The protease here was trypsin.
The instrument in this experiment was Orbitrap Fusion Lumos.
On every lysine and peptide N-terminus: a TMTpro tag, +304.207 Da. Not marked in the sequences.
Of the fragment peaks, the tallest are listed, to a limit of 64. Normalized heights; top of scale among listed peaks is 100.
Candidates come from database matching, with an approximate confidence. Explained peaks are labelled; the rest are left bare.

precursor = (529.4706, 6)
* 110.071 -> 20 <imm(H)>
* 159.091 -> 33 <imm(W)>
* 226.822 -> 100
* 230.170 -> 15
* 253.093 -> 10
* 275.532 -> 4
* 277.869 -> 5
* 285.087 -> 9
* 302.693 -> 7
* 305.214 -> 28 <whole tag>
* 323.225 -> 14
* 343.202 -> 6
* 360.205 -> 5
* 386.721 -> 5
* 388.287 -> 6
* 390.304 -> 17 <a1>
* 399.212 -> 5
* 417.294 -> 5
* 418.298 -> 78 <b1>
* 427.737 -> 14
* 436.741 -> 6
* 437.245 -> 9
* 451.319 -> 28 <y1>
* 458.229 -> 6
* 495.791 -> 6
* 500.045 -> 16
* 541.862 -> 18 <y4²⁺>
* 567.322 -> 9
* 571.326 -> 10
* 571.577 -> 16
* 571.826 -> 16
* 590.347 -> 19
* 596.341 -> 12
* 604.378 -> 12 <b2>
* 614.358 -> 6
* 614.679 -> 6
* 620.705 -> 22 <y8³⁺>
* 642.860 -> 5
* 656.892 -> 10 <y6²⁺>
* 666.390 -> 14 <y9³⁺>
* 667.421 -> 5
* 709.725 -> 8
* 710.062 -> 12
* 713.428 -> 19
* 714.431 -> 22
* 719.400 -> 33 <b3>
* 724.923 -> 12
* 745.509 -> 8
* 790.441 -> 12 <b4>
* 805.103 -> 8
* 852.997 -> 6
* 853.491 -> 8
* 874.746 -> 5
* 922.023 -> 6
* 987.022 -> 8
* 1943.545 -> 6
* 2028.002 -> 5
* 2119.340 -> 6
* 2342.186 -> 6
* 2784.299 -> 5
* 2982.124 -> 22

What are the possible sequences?
LWDAVTGQHDKDDQAKK [99%]